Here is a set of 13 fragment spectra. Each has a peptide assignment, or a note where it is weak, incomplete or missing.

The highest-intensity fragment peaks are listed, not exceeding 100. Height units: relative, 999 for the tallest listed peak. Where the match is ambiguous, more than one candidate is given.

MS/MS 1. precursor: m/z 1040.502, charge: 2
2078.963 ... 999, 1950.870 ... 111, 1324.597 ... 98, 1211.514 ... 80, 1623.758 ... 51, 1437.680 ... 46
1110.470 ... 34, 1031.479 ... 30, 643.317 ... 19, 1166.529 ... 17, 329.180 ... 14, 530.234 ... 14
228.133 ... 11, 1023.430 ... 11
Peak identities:
mz,ion
1211.514,y11+
1324.597,y12+ +L
1437.680,y13+ +I
643.317,b6+
1031.479,parent-H2O++
Peptide: EVNKGDILVVATGQPEMVK with an iron(III) ion in place of three protons (+52.911 Da); the site is not settled, probability 40%

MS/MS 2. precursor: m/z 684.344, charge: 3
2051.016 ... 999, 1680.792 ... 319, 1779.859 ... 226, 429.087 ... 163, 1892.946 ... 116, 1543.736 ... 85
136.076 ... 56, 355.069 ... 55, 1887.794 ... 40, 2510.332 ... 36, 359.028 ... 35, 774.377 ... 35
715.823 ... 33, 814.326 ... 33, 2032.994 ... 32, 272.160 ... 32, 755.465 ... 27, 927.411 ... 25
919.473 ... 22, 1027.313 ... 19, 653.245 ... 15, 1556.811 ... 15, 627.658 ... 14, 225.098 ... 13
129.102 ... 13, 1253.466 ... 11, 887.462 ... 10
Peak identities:
mz,ion
715.823,y12++
1543.736,y13+ +L
1680.792,y14+ +H
1779.859,y15+ +V
1892.946,y16+ +I
272.160,b3+ +SAI
2051.016,parent+
136.076,imm(Y)
Peptide: SAIVHLINYQDDAELATR + a sodium ion in place of a proton (+21.982 Da) (site open), probability 40%

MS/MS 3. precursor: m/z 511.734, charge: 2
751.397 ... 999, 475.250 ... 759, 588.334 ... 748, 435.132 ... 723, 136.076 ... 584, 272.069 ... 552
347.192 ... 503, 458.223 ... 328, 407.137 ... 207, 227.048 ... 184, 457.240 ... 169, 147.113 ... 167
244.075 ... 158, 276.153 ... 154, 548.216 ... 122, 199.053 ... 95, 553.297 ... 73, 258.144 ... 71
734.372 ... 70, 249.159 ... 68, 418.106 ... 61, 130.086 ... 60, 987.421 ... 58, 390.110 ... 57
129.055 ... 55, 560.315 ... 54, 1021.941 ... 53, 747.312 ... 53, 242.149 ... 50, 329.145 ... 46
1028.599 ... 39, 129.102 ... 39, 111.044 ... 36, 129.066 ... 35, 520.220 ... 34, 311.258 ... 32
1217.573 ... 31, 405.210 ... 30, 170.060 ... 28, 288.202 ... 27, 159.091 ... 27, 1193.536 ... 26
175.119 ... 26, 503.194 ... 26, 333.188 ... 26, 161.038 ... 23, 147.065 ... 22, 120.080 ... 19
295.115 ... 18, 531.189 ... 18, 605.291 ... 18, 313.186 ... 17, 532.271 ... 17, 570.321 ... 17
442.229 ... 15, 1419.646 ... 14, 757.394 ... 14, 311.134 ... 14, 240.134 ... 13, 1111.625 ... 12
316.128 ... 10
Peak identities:
mz,ion
147.113,y1+ +K
276.153,y2+ +E
347.192,y3+ +A
475.250,y4+ +Q
588.334,y5+ +L
751.397,y6+ +Y
272.069,b2+ +C(+57.02)Q(-17.03)
435.132,b3+ +Y
548.216,b4+ +L
747.312,b6+ +QA
129.102,y1-H2O+
130.086,y1-NH3+
258.144,y2-H2O+
457.240,y4-H2O+
458.223,y4-NH3+
570.321,y5-H2O+
734.372,y6-NH3+
418.106,b3-NH3+
531.189,b4-NH3+
244.075,a2+
407.137,a3+
520.220,a4+
242.149,internal LQ
311.134,internal QAE-H2O
313.186,internal LQA
329.145,internal QAE
405.210,internal YLQ
442.229,internal LQAE
136.076,imm(Y)
Peptide: C(+57.02)Q(-17.03)YLQAEK, probability 90%

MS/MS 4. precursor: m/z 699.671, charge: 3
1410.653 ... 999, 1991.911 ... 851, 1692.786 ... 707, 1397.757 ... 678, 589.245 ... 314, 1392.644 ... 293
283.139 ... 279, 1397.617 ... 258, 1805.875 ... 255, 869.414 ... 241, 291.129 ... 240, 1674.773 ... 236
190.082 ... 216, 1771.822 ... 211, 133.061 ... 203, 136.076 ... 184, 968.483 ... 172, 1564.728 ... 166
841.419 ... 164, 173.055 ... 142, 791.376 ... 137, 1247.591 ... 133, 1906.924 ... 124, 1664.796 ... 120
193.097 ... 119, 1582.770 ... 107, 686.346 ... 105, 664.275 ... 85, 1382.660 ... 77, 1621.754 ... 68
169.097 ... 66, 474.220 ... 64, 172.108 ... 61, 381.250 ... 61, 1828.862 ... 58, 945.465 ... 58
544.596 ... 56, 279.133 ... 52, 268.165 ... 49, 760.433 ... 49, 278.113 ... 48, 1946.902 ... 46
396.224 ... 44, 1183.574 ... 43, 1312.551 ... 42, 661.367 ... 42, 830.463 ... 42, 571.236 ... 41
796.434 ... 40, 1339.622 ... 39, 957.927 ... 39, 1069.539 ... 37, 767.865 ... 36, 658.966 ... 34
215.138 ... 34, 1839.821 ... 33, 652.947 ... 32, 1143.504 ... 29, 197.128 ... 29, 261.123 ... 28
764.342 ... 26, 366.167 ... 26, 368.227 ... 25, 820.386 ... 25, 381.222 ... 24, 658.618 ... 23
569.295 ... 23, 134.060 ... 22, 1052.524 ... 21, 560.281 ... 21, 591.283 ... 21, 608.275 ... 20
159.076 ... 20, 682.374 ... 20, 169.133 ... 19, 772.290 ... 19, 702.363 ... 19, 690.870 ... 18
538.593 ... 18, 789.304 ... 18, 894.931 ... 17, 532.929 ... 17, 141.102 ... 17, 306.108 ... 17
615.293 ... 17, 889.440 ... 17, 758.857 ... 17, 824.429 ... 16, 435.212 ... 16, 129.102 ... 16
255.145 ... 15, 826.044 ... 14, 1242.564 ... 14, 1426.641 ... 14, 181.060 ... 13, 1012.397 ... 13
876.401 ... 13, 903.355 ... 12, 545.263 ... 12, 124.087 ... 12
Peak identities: -
Peptide: not identified

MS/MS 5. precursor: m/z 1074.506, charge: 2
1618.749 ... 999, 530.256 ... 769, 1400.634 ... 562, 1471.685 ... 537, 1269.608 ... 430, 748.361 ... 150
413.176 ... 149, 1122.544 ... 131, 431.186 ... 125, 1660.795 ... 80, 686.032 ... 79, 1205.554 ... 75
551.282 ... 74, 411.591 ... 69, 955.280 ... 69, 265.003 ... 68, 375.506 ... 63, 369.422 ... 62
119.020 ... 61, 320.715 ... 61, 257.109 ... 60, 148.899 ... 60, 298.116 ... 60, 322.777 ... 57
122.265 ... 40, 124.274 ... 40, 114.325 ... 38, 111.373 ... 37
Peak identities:
mz,ion
551.282,y4+
1122.544,y9+
1269.608,y10+ +F
1471.685,y12+ +AM
1618.749,y13+ +F
431.186,b4+
530.256,b5+ +V
748.361,b7+ +FA
413.176,b4-H2O+
Peptide: (+57.02)-ATSNVFAMFDQSQIQEFK, probability 40%

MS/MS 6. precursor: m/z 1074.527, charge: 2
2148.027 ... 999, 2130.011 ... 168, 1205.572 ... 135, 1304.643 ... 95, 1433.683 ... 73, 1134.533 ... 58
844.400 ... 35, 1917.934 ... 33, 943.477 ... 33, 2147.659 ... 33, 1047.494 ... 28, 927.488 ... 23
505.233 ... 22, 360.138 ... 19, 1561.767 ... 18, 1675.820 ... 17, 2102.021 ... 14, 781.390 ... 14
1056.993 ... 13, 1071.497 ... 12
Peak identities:
mz,ion
505.233,y4+
1047.494,y9+
1134.533,y10+ +S
1205.572,y11+ +A
1304.643,y12+ +V
1433.683,y13+ +E
1561.767,y14+ +K
781.390,y14++
1675.820,y15+ +N
1917.934,y17+ +EL
360.138,b3+ +TEE
844.400,b7+
943.477,b8+ +V
2148.027,parent+
Peptide: TEELNKEVASNSELVQS(+27.99)SR, probability 40% / TEELNKEVASNSELVQSS(+27.99)R, probability 40%

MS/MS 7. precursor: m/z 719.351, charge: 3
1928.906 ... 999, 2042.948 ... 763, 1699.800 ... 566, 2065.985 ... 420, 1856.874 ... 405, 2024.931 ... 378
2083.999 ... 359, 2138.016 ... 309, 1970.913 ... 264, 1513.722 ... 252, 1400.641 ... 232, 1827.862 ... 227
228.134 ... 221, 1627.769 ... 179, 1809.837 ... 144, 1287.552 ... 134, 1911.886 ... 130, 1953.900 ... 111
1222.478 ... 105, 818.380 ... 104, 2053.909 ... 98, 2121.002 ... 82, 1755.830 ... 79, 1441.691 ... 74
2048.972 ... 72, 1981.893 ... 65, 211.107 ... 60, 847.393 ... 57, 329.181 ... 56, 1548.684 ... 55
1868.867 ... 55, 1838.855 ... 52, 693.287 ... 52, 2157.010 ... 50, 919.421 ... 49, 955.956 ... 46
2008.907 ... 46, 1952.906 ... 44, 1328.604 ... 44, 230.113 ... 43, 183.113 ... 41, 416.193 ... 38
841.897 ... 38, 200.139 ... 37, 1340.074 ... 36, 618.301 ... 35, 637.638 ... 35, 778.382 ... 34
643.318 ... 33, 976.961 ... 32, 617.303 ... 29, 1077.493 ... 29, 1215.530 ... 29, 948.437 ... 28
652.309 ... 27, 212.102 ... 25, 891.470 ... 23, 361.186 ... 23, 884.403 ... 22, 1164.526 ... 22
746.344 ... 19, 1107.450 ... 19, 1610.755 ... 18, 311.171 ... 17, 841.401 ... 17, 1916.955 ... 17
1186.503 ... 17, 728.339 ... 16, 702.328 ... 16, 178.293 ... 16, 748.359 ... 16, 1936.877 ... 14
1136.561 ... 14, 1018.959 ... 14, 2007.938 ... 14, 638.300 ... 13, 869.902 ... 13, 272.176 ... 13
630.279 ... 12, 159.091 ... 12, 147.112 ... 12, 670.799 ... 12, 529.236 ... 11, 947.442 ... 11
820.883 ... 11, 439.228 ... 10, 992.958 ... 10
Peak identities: -
Peptide: unassigned

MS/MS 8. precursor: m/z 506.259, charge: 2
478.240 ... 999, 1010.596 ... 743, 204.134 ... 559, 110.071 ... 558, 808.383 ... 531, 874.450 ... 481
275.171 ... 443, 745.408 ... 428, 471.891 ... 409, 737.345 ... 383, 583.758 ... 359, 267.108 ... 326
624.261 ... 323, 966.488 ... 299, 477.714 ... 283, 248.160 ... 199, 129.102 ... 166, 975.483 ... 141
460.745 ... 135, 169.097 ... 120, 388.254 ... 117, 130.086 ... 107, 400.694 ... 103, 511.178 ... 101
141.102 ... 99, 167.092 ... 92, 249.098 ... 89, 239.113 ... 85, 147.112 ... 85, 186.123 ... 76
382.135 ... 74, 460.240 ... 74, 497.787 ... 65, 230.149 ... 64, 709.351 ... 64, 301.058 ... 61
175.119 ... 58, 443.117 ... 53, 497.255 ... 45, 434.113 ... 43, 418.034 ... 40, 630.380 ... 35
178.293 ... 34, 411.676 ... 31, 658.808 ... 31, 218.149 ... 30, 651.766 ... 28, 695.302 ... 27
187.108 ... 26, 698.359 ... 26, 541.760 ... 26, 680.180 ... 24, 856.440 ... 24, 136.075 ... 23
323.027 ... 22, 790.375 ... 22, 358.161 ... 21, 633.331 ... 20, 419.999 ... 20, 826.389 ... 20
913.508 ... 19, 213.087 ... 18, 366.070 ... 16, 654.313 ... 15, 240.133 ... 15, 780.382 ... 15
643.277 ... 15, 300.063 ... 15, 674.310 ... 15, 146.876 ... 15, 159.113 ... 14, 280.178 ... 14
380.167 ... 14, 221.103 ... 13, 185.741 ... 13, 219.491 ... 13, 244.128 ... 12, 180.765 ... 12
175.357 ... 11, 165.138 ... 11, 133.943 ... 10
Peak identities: -
Peptide: no confident match

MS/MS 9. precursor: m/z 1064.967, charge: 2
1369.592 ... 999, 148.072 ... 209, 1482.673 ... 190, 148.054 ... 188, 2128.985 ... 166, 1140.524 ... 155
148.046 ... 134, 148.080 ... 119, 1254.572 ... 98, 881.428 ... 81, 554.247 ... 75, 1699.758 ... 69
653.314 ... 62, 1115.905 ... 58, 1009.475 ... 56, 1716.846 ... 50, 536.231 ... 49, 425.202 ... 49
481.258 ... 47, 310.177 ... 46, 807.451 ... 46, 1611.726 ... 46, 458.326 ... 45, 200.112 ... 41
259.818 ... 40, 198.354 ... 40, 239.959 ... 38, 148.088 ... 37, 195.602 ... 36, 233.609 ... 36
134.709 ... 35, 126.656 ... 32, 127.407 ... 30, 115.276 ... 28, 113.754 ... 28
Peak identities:
mz,ion
310.177,y2+ +YK
425.202,y3+ +D
554.247,y4+ +E
653.314,y5+ +V
881.428,y7+ +DL
1009.475,y8+ +Q
1140.524,y9+ +M
1254.572,y10+ +N
1369.592,y11+ +N(+0.98)
1482.673,y12+ +L
1611.726,y13+ +E
536.231,y4-H2O+
Peptide: TSQNSELN(+0.98)NMQDLVEDYK, probability 90% / TSQNSELNN(+0.98)MQDLVEDYK, probability 10%

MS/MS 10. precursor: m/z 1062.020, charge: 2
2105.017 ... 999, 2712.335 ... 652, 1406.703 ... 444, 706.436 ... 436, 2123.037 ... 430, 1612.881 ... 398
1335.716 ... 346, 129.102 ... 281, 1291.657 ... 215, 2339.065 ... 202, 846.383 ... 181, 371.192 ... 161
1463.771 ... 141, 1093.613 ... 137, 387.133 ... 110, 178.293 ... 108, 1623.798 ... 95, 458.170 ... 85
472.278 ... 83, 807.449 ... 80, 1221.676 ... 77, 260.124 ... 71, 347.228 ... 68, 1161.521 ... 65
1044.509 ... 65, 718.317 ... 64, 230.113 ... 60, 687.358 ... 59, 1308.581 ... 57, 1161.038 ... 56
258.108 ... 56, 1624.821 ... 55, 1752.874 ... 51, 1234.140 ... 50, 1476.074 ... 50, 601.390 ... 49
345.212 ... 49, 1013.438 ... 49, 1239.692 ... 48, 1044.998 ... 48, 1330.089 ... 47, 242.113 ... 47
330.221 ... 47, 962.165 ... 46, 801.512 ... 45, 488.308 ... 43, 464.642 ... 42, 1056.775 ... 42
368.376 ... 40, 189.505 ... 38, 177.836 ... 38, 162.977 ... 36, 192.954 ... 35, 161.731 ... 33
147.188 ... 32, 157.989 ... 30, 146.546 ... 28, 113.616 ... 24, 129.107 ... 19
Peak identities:
mz,ion
488.308,y4+
601.390,y5+ +L
801.512,y7+ +SL
1093.613,y9+ +EY
1221.676,y10+ +Q
1335.716,y11+ +N
1463.771,y12+ +Q
1623.798,y13+ +C(+57.02)
258.108,b2+ +QE
371.192,b3+ +I
129.102,y1-H2O+
230.113,a2+
2123.037,parent+
Peptide: QEIEC(+57.02)QNQEYSLLLS(+27.99)IK, probability 40%

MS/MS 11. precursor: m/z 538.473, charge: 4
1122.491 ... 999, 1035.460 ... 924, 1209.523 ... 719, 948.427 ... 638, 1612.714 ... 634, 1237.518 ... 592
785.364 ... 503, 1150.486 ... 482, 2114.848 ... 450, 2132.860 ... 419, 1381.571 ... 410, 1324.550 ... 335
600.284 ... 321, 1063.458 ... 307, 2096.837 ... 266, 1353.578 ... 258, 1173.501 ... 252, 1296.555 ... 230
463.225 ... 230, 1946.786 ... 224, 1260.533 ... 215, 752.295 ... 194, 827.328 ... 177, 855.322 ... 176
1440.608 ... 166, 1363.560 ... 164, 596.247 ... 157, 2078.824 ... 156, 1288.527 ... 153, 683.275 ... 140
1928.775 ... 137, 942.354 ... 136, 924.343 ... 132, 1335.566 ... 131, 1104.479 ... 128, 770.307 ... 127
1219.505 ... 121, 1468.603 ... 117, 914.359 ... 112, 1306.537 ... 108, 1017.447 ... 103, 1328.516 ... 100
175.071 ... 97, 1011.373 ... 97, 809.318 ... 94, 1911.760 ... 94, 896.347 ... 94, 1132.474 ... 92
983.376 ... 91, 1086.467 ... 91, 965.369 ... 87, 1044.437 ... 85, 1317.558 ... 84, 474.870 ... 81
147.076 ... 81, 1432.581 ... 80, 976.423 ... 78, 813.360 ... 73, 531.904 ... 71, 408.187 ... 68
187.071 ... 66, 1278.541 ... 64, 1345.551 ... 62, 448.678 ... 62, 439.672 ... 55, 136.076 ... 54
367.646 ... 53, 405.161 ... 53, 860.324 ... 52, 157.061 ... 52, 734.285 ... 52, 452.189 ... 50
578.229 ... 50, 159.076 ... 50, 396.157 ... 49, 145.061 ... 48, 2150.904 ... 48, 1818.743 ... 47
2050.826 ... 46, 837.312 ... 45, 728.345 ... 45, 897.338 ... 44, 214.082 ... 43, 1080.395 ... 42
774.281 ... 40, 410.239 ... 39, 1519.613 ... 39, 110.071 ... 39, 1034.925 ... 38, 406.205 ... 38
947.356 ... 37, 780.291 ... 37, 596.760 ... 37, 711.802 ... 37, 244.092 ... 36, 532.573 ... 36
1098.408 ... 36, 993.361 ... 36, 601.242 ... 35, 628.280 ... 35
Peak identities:
mz,ion
406.205,y4+
463.225,y5+ +G
600.284,y6+ +H
728.345,y7+ +Q
785.364,y8+ +G
948.427,y9+ +Y
1035.460,y10+ +S
1150.486,y11+ +S(+27.99)
1237.518,y12+ +S
1324.550,y13+ +S
1381.571,y14+ +G
1468.603,y15+ +S
187.071,b2+ +GE
452.189,b4+ +QH
596.247,b6+ +GS
683.275,b7+ +S
770.307,b8+ +S
827.328,b9+ +G
914.359,b10+ +S
1017.447,y10-H2O+
1132.474,y11-H2O+
1219.505,y12-H2O+
1306.537,y13-H2O+
1363.560,y14-H2O+
1818.743,y19-H2O+
1946.786,y20-H2O+
578.229,b6-H2O+
752.295,b8-H2O+
809.318,b9-H2O+
405.161,b9-H2O++
896.347,b10-H2O+
897.338,b10-NH3+
448.678,b10-H2O++
983.376,b11-H2O+
1098.408,b12-H2O+
159.076,a2+
145.061,internal GS
147.076,internal SS-CO
157.061,internal SS-H2O
175.071,internal SS
110.071,imm(H)
136.076,imm(Y)
Peptide: GEQHGSSSGSSS(+27.99)SYGQHGSGSR, probability 35% / GEQHGSSSGSS(+27.99)SSYGQHGSGSR, probability 30% / GEQHGSSSGS(+27.99)SSSYGQHGSGSR, probability 10% / GEQHGSSSGSSSS(+27.99)YGQHGSGSR, probability 5%

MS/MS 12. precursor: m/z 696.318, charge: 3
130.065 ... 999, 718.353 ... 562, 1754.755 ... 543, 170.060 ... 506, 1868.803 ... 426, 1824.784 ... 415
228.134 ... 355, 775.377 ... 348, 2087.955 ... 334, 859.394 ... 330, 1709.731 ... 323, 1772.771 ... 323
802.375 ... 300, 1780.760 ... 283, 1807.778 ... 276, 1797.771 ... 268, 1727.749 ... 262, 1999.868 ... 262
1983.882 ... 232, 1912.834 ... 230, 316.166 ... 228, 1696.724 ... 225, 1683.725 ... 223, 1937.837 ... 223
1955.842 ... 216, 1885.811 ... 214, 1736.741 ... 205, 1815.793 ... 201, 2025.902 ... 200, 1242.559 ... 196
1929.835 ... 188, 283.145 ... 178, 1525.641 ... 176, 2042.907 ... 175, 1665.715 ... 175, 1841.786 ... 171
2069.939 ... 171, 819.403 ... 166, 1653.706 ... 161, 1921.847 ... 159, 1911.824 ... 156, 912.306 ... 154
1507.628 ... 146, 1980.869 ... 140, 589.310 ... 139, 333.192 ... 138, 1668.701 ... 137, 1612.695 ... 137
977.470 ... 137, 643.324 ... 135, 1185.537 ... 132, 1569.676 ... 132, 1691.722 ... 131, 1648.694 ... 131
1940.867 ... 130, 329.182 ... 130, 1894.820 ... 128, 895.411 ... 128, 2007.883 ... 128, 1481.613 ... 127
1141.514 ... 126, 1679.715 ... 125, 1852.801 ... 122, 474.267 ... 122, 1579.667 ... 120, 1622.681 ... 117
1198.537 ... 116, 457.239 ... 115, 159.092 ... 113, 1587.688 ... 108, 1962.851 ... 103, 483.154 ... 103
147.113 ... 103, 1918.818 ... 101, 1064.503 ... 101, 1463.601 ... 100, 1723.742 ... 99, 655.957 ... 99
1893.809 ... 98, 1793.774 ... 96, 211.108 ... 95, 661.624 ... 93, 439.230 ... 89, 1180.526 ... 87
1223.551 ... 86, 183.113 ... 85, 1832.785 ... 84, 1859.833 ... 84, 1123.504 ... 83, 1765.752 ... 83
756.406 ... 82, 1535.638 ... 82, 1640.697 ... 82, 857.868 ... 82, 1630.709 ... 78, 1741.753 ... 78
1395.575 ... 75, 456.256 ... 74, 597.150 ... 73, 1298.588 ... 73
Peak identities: -
Peptide: no peptide assigned

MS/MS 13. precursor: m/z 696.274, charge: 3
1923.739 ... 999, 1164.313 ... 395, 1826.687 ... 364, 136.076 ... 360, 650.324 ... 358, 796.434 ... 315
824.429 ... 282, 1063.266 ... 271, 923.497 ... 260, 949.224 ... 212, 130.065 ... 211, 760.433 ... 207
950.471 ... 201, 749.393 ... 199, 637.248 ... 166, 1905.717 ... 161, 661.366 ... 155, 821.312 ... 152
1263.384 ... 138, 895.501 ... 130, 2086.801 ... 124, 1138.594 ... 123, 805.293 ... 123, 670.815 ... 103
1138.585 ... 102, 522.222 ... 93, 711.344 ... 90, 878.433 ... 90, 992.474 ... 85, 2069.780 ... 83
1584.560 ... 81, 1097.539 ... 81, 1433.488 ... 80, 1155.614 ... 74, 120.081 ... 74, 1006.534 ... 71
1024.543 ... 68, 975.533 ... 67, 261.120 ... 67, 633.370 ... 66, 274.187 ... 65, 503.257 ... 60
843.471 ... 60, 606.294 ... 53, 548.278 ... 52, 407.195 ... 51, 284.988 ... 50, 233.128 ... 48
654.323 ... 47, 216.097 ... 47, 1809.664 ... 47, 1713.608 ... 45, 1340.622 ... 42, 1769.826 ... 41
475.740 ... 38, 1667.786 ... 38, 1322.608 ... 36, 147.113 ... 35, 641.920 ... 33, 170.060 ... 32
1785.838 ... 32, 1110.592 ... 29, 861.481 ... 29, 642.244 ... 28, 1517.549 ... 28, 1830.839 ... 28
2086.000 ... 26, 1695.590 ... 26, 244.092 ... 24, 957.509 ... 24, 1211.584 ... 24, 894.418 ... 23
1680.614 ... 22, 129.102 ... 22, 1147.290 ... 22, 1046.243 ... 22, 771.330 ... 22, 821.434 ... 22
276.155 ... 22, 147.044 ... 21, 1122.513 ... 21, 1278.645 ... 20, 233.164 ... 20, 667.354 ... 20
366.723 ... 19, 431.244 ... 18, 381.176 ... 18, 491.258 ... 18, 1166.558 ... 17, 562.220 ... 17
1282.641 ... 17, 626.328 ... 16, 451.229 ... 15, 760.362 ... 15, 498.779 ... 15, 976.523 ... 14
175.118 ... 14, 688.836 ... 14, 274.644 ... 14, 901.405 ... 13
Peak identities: -
Peptide: none found

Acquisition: Sample origin: Mus musculus. Short-term expanded CD4+ T cells were lysed in n-dodecyl-β-maltoside buffer. Affinity purification was on Strep-Tactin beads with D-biotin elution, then tryptic digestion. Analysis was on an Orbitrap Fusion Lumos using DDA HCD for the spectral library and SWATH-MS for quantification. Proteins were subjected to digestion with trypsin. MS instrument: Orbitrap Fusion Lumos. These are deconvoluted peaks, so an ion of higher charge, the precursor included, can appear at its 1+ m/z.